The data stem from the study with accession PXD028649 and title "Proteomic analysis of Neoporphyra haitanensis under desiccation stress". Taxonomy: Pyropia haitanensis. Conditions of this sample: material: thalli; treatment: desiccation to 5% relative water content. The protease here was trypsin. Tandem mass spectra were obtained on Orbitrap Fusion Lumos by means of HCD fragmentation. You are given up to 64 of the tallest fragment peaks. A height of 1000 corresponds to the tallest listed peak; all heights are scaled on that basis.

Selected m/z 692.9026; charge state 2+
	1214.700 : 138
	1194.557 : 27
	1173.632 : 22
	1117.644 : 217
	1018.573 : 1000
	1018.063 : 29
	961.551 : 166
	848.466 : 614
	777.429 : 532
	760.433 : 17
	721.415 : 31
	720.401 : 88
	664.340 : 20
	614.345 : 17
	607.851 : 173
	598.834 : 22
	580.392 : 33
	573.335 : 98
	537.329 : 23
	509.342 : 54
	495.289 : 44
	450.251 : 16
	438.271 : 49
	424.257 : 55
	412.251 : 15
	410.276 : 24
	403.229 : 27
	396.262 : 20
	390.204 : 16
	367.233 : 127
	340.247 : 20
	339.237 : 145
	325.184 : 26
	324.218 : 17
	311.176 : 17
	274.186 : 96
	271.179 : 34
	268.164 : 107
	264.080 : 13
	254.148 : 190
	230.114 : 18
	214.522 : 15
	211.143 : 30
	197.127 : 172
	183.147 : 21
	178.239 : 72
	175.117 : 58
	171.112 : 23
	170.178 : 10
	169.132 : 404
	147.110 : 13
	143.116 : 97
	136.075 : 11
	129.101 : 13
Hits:
1. GLPVGLAGFGIEVR, near certain, 99%
Modified residues: none
Chemical formula: C64H105N17O17
Monoisotopic mass: 1383.7874 Da
Explained intensity: 89%
Backbone bonds with an ion: 11 of 13
From protein: Uncharacterized protein (I4F81_008438, A0ACC3C7G6)
Residues: 420-433
Neutral mass: 1383.791 Da
Residues the ladder does not order: G1-L2, G10-I11
Fragment matches: 143.116 a2; 169.132 internal PV-CO; 171.112 b2; 175.117 y1; 197.127 internal PV; 211.143 internal LP; 254.148 internal PVG; 268.164 b3; 274.186 y2; 339.237 a4; 367.233 b4; 396.262 a5; 403.229 y3; 424.257 b5; 438.271 internal PVGLA; 495.289 internal PVGLAG; 509.342 a6; 537.329 b6; 573.335 y5; 598.834 y12-H2O 2+; 607.851 y12 2+; 720.401 y6; 777.429 y7; 848.466 y8; 961.551 y9; 1018.573 y10; 1117.644 y11; 1214.700 y12